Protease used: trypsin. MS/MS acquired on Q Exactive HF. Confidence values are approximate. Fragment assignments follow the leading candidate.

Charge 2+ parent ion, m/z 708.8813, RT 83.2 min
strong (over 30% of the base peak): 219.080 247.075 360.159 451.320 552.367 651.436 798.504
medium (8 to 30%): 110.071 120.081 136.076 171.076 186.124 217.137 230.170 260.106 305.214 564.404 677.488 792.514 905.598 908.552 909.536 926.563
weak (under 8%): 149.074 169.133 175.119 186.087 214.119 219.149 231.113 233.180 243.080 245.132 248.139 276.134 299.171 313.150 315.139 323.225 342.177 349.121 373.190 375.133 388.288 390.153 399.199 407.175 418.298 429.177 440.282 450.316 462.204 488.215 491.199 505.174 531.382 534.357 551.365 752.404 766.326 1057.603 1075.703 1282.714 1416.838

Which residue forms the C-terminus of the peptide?
Lysine, i.e. K.

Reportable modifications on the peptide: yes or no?
Yes, this peptide has a TMTpro tag on K9.

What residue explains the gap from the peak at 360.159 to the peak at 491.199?
The match is methionine (M): gap 131.040, residue mass 131.040.

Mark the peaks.
451.32 -> y1+, 552.37 -> y2+, 651.44 -> y3+, 798.50 -> y4+, 926.56 -> y5+, 1057.60 -> y6+, 247.08 -> b2+, 360.16 -> b3+, 491.20 -> b4+, 766.33 -> b6+, 534.36 -> y2-H2O+, 908.55 -> y5-H2O+, 909.54 -> y5-NH3+, 219.08 -> a2+, 217.14 -> int. ML-CO, 245.13 -> int. ML, 248.14 -> int. QF-CO, 260.11 -> int. MQ, 276.13 -> int. QF, 373.19 -> int. LMQ, 407.18 -> int. MQF, 120.08 -> F immonium, 305.21 -> tag ion

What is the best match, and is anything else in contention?
DMLMQFVTK(+304.21) (high)

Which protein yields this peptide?
Dynamin-1 (Dnm1, P21575), residues 158 to 166.

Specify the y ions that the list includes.
y1, y2, y3, y4, y5 and y6.

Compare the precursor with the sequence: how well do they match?
The calculated m/z is 708.8811, so the error is +0.2 ppm.

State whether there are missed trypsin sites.
No site was missed.